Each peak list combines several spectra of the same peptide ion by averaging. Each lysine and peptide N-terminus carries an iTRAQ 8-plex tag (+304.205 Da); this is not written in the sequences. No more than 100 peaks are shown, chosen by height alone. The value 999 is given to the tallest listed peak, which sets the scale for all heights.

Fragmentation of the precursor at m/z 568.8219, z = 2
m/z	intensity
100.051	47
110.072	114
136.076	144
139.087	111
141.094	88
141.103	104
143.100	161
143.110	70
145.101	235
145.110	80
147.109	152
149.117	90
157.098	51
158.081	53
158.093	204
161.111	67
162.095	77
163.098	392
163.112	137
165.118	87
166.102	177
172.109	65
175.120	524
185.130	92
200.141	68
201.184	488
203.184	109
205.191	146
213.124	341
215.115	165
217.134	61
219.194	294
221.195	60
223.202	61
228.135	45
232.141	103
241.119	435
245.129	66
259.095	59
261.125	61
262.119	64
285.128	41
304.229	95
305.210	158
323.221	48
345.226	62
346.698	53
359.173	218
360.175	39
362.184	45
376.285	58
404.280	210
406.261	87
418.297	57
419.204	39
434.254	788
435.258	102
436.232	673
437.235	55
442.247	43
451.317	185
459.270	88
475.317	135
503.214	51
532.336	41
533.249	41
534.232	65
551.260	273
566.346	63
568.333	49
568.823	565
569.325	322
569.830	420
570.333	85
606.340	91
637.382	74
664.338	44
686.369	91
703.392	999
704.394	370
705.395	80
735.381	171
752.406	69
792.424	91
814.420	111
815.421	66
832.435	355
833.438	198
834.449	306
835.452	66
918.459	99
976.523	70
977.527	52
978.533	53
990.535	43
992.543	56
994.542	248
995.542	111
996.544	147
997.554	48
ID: EPFNLGR (very strong)
Chemical formula: C44[13C]7H81N14[15N]O14; Calculated monoisotopic mass: 1135.6293 Da; Intensity explained: 37%; Source protein: Bifunctional aspartokinase/homoserine dehydrogenase 1 (thrA, P00561); Location: 530-536; Residues the ladder does not order: none
Identified fragments:
  175.120 y1 +R
  232.141 y2 +G
  345.226 y3 +L
  459.270 y4 +N
  606.340 y5 +F
  703.392 y6 +P
  434.254 b1 +E
  792.424 b4 +PFN
  158.093 y1-17
  215.115 y2-17
  442.247 y4-17
  686.369 y6-17
  406.261 a1
  568.823 precursor^2
  359.173 int. PFN
  305.210 cleaved tag
  360.175 int. PFN+i
  435.258 b1+i
  569.325 precursor^2+i
  569.830 precursor^2+2i
  570.333 precursor^2+3i
  704.394 y6+i
  705.395 y6+2i

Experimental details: organism=Escherichia coli. Fragmentation | HCD.